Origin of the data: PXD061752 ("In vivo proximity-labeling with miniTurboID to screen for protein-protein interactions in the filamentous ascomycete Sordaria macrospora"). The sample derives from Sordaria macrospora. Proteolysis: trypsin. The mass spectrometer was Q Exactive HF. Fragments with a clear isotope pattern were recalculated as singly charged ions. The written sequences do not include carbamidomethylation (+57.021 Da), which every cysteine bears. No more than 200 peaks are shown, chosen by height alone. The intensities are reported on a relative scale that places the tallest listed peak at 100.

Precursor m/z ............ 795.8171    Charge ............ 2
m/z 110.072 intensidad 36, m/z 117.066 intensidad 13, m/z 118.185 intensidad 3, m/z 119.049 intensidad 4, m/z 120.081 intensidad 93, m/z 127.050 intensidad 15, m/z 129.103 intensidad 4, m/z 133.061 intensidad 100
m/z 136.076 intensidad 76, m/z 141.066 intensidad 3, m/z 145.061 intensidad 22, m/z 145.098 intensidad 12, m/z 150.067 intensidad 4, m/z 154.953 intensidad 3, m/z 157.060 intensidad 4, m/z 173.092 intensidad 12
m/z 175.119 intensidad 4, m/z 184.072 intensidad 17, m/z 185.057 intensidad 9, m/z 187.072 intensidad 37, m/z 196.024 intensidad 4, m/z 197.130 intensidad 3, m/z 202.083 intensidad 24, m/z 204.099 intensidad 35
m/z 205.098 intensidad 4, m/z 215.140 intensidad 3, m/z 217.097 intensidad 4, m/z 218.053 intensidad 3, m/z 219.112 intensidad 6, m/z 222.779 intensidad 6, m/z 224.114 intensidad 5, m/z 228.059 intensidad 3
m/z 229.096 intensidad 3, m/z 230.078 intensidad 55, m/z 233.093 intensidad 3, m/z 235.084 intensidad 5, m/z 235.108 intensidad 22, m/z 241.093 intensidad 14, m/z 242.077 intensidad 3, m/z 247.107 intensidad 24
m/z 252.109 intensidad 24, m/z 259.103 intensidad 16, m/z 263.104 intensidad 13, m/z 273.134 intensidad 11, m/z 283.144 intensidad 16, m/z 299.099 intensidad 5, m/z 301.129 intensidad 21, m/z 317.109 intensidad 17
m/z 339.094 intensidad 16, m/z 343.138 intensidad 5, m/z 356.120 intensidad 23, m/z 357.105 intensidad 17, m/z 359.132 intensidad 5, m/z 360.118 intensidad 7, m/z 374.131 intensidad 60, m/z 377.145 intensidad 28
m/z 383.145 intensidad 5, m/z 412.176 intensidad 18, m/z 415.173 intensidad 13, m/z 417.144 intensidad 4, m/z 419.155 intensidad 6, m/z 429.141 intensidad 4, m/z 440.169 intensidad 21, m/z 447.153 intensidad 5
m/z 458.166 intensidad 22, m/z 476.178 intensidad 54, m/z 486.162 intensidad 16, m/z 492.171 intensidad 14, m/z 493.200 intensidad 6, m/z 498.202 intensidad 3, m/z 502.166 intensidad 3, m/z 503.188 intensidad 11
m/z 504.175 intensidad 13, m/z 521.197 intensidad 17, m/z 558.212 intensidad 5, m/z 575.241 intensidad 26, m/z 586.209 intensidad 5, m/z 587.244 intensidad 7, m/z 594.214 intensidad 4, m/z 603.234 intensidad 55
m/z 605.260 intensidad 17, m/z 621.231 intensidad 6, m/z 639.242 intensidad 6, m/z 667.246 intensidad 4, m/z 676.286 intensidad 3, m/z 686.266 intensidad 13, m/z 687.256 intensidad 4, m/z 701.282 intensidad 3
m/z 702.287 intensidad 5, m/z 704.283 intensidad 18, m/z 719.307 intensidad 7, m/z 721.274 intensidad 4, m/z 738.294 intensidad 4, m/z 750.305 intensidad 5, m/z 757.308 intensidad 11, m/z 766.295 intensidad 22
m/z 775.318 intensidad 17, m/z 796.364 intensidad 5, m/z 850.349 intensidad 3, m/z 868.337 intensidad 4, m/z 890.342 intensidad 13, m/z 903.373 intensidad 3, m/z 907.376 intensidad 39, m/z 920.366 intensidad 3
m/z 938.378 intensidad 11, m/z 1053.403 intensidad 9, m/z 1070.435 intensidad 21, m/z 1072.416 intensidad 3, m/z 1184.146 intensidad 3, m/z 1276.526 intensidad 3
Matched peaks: 133.061 y1 +N; 204.099 y2 +A; 605.260 y5 +HYT; 719.307 y6 +N; 850.349 y7 +M; 907.376 y8 +G; 1070.435 y9 +Y; 145.061 b2 +GS; 259.103 b3 +N; 374.131 b4 +D; 521.197 b5 +F; 187.072 y2-NH3; 702.287 y6-NH3; 890.342 y8-NH3; 1053.403 y9-NH3; 127.050 b2-H2O; 241.093 b3-H2O; 242.077 b3-NH3; 356.120 b4-H2O; 357.105 b4-NH3; 503.188 b5-H2O; 504.175 b5-NH3; 667.246 b6-NH3; 721.274 b13-NH3^2; 117.066 a2; 493.200 a5; 145.098 internal TA-CO; 173.092 internal TA; 184.072 internal SN-H2O; 202.083 internal SN; 224.114 internal NH-CO; 230.078 internal ND; 235.108 internal DF-CO; 252.109 internal NH; 263.104 internal DF; 273.134 internal HY-CO; 299.099 internal SND-H2O; 301.129 internal HY; 317.109 internal SND; 377.145 internal NDF; 415.173 internal NHY; 440.169 internal GMNH; 110.072 imm. H; 120.081 imm. F; 136.076 imm. Y
ID: GSNDFYGMNHYTAN (prob. 0.99)
Formula: C68H91N19O24S | Precursor error: -0.5 ppm | Share of listed intensity explained: 65% | Protein: beta-glucosidase (SMACR_02293, A0A8S8ZHS7) | Residues: 298-311 | Measured neutral mass: 1589.620 Da | Cleavage: one end was not made by the enzyme